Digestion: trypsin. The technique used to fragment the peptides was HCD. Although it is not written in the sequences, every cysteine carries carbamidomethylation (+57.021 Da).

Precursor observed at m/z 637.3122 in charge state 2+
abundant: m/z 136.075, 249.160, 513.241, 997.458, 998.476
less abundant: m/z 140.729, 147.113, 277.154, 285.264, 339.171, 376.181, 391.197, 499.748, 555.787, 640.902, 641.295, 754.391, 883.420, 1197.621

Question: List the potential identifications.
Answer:
1. YINEIQHNDK: secure

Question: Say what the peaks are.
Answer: {"y(1)": 147.113, "y(3)": 376.181, "y(4)": 513.241, "y(5)": 641.295, "y(6)": 754.391, "y(7)": 883.420, "y(8)": 997.458, "y(9)²⁺": 555.787, "b(2)": 277.154, "b(3)": 391.197, "a(2)": 249.160, "imm. Y": 136.075}